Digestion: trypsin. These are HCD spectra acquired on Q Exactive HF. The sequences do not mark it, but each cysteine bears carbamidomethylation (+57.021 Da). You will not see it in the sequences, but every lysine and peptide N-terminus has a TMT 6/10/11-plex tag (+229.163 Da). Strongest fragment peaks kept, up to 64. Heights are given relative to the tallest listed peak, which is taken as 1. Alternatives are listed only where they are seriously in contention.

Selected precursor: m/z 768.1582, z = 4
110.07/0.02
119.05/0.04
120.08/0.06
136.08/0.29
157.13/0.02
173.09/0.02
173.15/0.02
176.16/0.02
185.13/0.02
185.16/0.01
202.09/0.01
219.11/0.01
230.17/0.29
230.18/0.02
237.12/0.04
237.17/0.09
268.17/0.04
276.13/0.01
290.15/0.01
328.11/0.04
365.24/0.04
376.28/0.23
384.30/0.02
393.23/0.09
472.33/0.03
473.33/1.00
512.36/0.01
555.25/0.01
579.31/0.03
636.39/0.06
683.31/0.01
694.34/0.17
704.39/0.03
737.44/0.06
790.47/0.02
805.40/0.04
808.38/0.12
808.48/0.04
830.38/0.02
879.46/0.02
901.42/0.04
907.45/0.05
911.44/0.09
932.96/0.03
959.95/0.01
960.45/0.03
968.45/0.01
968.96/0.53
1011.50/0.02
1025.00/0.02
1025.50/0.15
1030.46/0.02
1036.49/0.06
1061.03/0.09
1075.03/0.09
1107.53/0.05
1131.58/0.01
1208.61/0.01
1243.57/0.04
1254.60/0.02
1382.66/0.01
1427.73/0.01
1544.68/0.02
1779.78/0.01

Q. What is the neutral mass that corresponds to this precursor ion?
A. By the relation M = (m/z − 1.00728) × 4, M is 3068.604 Da.

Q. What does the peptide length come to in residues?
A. Length: 22 residues.

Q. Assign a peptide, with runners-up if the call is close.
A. YWDNVEAFQARPDDLVIATYPK
Estimated confidence: 99%

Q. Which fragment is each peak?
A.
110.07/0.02 ?
119.05/0.04 ?
120.08/0.06 Imm-F
136.08/0.29 Imm-Y
157.13/0.02 IA-CO internal
173.09/0.02 AT internal
173.15/0.02 ?
176.16/0.02 ?
185.13/0.02 IA internal
185.16/0.01 ?
202.09/0.01 ?
219.11/0.01 AF internal
230.17/0.29 whole tag
230.18/0.02 ?
237.12/0.04 ?
237.17/0.09 y(2)²⁺
268.17/0.04 ?
276.13/0.01 FQ internal
290.15/0.01 ?
328.11/0.04 PDD internal
365.24/0.04 a(1)
376.28/0.23 y(1)
384.30/0.02 ?
393.23/0.09 b(1)
472.33/0.03 ?
473.33/1.00 y(2)
512.36/0.01 ?
555.25/0.01 ?
579.31/0.03 b(2)
636.39/0.06 y(3)
683.31/0.01 ?
694.34/0.17 b(3)
704.39/0.03 ?
737.44/0.06 y(4)
790.47/0.02 y(5)-H2O
805.40/0.04 b(11)²⁺
808.38/0.12 b(4)
808.48/0.04 y(5)
830.38/0.02 ?
879.46/0.02 a(5)
901.42/0.04 ?
907.45/0.05 b(5)
911.44/0.09 b(13)²⁺
932.96/0.03 ?
959.95/0.01 b(14)-H2O²⁺
960.45/0.03 b(14)-NH3²⁺
968.45/0.01 ?
968.96/0.53 b(14)²⁺
1011.50/0.02 ?
1025.00/0.02 ?
1025.50/0.15 b(15)²⁺
1030.46/0.02 ?
1036.49/0.06 b(6)
1061.03/0.09 ?
1075.03/0.09 b(16)²⁺
1107.53/0.05 b(7)
1131.58/0.01 b(17)²⁺
1208.61/0.01 b(19)-H2O²⁺
1243.57/0.04 ?
1254.60/0.02 b(8)
1382.66/0.01 b(9)
1427.73/0.01 ?
1544.68/0.02 ?
1779.78/0.01 ?

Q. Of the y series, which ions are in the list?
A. y1, y2, y3, y4 and y5.

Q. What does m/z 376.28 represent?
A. The peak at m/z 376.28 is assigned to y(1), which represents the last residue (K), charge 1+.

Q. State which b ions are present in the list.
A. b1, b2, b3, b4, b5, b6, b7, b8, b9, b11, b13, b14, b15, b16 and b17.